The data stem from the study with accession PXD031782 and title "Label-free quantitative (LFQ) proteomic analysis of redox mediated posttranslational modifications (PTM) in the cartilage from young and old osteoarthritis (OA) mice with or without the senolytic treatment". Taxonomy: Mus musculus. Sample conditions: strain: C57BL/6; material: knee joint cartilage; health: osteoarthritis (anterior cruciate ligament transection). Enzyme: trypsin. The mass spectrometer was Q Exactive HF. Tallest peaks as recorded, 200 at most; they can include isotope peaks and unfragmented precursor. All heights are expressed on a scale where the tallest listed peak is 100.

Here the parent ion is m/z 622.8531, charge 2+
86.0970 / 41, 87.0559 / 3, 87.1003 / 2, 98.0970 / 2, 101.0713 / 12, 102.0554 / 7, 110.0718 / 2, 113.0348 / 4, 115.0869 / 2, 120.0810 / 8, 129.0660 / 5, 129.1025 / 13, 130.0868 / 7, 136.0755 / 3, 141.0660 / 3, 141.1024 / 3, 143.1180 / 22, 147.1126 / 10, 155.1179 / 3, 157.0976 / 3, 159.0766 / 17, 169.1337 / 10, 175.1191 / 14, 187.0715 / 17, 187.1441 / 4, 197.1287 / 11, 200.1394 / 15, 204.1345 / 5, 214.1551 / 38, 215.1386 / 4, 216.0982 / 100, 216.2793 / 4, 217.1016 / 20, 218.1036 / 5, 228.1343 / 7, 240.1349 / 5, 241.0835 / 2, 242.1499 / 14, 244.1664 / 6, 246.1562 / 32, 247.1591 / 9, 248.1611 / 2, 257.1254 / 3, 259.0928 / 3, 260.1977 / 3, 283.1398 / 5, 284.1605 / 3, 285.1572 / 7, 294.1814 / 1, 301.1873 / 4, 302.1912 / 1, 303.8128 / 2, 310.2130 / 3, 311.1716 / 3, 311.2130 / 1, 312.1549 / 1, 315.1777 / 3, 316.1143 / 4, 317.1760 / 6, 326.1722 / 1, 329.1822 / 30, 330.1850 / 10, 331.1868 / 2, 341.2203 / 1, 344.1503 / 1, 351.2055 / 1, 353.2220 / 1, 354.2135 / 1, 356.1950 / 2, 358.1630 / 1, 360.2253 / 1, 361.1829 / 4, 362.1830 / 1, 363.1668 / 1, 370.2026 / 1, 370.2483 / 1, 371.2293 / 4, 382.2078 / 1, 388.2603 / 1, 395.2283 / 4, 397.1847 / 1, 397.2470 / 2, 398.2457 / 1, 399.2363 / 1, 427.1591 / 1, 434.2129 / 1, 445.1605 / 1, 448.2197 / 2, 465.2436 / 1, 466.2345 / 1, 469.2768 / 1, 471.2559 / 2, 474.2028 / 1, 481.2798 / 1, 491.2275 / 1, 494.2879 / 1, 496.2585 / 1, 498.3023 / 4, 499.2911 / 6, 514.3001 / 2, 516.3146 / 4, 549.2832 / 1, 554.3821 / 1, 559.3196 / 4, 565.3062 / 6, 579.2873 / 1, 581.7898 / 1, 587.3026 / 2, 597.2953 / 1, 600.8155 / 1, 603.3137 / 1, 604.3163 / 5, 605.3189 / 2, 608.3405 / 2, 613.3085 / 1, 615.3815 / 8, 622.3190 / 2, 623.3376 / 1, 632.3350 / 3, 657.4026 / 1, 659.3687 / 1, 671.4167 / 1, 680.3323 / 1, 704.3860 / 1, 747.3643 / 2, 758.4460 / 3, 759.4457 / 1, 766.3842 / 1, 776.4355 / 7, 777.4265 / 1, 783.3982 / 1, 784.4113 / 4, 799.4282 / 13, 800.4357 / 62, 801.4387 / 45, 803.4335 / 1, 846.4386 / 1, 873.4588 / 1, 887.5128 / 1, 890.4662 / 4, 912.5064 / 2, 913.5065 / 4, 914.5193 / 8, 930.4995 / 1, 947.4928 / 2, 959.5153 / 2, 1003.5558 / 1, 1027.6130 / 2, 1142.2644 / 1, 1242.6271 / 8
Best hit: [Carbamidomethyl]-ALINPANVTFK, moderate
Assignments: y(1) = 147.1126; y(2) = 294.1814; y(3) = 395.2283; y(5) = 608.3405; y(7) = 776.4355; y(8) = 890.4662; y(9) = 1003.5558; b(1) = 129.0660; b(2) = 242.1499; b(4) = 469.2768; y(1)-H2O = 129.1025; y(1)-NH3 = 130.0868; a(1) = 101.0713; a(2) = 214.1551; internal-NPA = 283.1398; internal-ANV = 285.1572; internal-LIN = 341.2203; internal-PANV = 382.2078; internal-NPAN = 397.1847; immonium L/I = 86.0970; immonium N = 87.0559; immonium F = 120.0810; immonium L/I isotope = 87.1003